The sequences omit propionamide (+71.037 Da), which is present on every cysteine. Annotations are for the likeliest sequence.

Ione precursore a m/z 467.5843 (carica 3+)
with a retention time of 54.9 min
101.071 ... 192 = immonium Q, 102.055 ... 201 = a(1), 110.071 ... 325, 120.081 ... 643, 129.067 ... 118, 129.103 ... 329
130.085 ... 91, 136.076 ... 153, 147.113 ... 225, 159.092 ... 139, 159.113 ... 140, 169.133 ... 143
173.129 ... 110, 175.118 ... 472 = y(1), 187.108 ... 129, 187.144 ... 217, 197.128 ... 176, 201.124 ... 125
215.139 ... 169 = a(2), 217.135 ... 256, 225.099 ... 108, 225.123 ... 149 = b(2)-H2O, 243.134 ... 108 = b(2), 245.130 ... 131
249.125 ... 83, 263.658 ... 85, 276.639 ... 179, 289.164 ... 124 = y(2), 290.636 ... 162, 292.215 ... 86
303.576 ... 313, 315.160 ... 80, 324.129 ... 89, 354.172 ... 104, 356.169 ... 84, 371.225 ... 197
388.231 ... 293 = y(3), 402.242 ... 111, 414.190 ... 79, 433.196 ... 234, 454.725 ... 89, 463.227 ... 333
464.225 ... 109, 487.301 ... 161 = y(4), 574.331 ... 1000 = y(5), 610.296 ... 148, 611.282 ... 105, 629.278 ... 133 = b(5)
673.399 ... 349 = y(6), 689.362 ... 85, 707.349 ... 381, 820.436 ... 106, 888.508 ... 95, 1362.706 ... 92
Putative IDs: {"ELEEQVVSVVNR": "very strong, 99%"}
PTMs: none
Precursor mass error: +0.3 ppm
Share of listed intensity explained: 32%
Backbone bonds with an ion: 8 of 11
Residues whose order the peaks leave open: E1-L2, E3-Q5
Further peaks fit a co-eluting peptide: HSHAFLPFSGGSR, charge 3, m/z 467.23; its peaks: b(2) 225.099, b(4) 433.196, y(5) 463.227, y(6) 610.296, y(7) 707.349, y(8) 820.436

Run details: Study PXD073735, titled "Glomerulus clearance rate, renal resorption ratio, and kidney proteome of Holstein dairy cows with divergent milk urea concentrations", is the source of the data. The sample analysed here came from Bos taurus. Sample conditions: strain: German Holstein; material: kidney cortex and medulla; medium: total mixed ration, 15% crude protein. Digestion of the proteins employed trypsin. The spectra were recorded on Q Exactive HF.